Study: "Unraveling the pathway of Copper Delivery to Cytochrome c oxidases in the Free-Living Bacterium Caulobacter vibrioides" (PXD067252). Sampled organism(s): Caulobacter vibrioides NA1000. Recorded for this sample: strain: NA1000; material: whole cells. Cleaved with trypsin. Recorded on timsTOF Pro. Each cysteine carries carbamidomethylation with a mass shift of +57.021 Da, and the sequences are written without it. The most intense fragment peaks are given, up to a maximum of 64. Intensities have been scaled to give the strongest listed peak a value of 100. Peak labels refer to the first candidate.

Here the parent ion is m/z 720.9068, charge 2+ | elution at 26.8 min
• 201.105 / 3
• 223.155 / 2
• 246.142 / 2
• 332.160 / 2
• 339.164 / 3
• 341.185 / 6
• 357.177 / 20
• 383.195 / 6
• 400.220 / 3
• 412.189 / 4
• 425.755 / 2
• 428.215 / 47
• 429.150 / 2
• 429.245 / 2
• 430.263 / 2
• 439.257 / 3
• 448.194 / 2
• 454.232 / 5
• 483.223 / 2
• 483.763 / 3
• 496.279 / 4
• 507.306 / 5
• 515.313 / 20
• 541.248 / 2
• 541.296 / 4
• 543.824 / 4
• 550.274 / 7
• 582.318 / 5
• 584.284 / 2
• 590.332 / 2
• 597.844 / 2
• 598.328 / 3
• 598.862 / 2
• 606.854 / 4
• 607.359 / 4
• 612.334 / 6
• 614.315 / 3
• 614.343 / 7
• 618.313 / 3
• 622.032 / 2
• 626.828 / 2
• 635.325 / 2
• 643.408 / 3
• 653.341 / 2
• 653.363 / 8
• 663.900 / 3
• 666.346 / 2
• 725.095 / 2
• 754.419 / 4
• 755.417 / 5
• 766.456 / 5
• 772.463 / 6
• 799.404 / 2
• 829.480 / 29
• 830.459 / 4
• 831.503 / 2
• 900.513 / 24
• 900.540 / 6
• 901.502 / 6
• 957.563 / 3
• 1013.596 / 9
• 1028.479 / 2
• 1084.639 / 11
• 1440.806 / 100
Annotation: 339.164 = b3-H2O; 357.177 = b3; 400.220 = a4; 428.215 = b4; 507.306 = y10^2+; 515.313 = y5; 541.296 = b5; 597.844 = y12-H2O^2+; 598.328 = y12-NH3^2+; 606.854 = y12^2+; 607.359 = y12^2+ M+1; 612.334 = b6; 643.408 = y6; 755.417 = y7-NH3; 772.463 = y7; 829.480 = y8; 900.513 = y9; 1013.596 = y10; 1084.639 = y11; 1440.806 = prec
First choice: DLQAIAGQ[Deamidated]KPVATK - 98%
Modified residues: deamidation on Q8; Monoisotopic mass: 1439.7984 Da; Mass error: +0.5 ppm; Matched intensity: 67%; Cleavages seen: 8 of 13